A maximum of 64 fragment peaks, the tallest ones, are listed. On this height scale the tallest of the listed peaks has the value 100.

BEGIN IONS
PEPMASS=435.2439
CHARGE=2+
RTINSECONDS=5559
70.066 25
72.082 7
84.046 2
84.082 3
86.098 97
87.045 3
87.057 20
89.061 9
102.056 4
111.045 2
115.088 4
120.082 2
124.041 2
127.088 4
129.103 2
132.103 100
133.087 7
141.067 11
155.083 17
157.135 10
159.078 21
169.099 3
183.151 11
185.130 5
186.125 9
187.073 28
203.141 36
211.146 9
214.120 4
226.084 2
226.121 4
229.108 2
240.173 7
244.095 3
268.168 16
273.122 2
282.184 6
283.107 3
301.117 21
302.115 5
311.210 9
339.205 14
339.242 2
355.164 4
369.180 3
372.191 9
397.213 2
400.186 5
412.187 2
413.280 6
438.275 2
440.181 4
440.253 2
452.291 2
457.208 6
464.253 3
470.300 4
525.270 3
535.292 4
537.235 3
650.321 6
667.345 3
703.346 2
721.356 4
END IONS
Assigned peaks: 132.10 [y1], 203.14 [y2], 413.28 [y4], 470.30 [y5], 187.07 [b2], 301.12 [b3], 400.19 [b4], 457.21 [b5], 667.35 [b7], 185.13 [y2-H2O], 283.11 [b3-H2O], 440.18 [b5-NH3], 537.24 [b6-NH3], 650.32 [b7-NH3], 721.36 [b8-NH3], 159.08 [a2], 273.12 [a3], 372.19 [a4], 127.09 [int. GP-CO], 155.08 [int. GP], 183.15 [int. PL-CO], 186.13 [int. NV-CO], 211.15 [int. PL], 214.12 [int. NV], 226.08 [int. EN-H2O], 244.10 [int. EN], 268.17 [int. GPL], 282.18 [int. PLA], 339.21 [int. GPLA], 70.07 [immonium P], 72.08 [immonium V], 84.05 [immonium E-H2O], 86.10 [immonium L/I], 87.06 [immonium N], 102.06 [immonium E], 302.12 [b3 isotope]
Peptide: GENVGPLAL (high)
Mods: none; Elemental formula: C38H64N10O13; Mass error: +9.0 ppm; Intensity explained: 82%; Bonds covered: 6 of 8; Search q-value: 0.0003; Source protein: Protein zwilch homolog (ZWILCH, Q9H900); Protein's organism: Homo sapiens; Residues the ladder does not order: G1-E2, P6-L7

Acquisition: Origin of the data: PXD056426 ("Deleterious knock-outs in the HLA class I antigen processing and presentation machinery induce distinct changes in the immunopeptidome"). The sample was taken from Homo sapiens. The peptides were not produced by a protease digestion step. Fragmentation was carried out by HCD, with Q Exactive HF as the instrument.